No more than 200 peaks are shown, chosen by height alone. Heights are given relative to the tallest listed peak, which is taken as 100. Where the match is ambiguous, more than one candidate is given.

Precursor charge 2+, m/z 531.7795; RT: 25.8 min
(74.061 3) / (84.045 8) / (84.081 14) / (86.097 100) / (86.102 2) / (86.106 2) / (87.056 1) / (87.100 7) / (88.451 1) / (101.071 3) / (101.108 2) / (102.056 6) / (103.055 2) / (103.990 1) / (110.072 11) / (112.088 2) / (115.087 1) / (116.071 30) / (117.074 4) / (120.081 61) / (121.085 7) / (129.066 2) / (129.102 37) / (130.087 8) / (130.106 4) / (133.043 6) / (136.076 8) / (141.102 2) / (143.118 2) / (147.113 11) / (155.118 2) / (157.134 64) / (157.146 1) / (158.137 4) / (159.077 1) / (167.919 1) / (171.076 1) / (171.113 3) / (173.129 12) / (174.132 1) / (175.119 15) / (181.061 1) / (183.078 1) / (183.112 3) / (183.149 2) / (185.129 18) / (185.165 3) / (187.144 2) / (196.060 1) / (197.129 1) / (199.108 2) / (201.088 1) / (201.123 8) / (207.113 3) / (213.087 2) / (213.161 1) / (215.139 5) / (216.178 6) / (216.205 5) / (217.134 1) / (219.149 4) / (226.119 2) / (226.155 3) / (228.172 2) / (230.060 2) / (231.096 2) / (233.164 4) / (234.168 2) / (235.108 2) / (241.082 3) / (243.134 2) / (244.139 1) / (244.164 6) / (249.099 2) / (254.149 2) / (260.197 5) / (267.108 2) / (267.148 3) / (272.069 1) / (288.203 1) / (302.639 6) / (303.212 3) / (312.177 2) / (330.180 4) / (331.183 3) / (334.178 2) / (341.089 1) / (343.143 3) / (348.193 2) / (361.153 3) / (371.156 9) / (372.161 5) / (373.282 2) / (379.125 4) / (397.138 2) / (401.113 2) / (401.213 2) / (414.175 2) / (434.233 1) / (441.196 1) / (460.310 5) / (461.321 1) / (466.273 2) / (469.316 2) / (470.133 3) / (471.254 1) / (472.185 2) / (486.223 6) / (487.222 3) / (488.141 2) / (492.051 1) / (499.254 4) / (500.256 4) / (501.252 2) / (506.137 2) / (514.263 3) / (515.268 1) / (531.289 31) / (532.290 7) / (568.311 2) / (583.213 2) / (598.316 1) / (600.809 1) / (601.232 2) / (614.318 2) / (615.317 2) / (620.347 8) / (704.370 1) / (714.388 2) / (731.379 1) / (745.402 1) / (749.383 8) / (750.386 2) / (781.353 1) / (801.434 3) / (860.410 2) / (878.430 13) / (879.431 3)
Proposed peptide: ALEEC(cam)SLLK
Confidence in the match: very strong
Chemical formula: C45H79N11O16S
Calculated monoisotopic mass: 1061.5427 Da
Mass error: +1.6 ppm
Cleavages seen: 7 of 8
Protein: Gamma taxilin (EmuJ_001150300, A0A068YNW0)
Organism: Echinococcus multilocularis
Precursor neutral mass: 1061.544 Da
Assignments:
m/z 86.097: immonium L/I
m/z 157.134: a(2)
m/z 129.102: y(1)-H2O
m/z 185.129: b(2)
m/z 84.081: immonium K-NH3
m/z 878.430: y(7)
m/z 147.113: y(1)
m/z 130.087: y(1)-NH3
m/z 84.045: immonium E-H2O
m/z 749.383: y(6)
m/z 620.347: y(5)
m/z 133.043: immonium C(cam)
m/z 102.056: immonium E
m/z 260.197: y(2)
m/z 460.310: y(4)
m/z 158.137: a(2)+i
m/z 130.106: y(1)-H2O+i
m/z 879.431: y(7)+i
m/z 343.143: int(C(cam)SL-H2O)
m/z 361.153: int(C(cam)SL)
m/z 860.410: y(7)-H2O
m/z 101.108: immonium K
m/z 373.282: y(3)
m/z 750.386: y(6)+i
m/z 731.379: y(6)-H2O

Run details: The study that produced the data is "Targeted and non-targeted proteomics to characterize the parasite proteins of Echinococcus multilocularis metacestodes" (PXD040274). Source organism: Echinococcus multilocularis. Vesicle tissue lysed in 8 M urea, reduced, alkylated, short SDS-PAGE, lane cut into five slices, in-gel trypsin digestion; nanoLC C18 40-min gradient on Q Exactive, data-dependent top-10 label-free acquisition. Sample conditions: material: metacestode vesicle tissue; method: nanoLC C18, Q Exactive, data-dependent label-free. Cleavage enzyme: trypsin. Acquired with HCD fragmentation.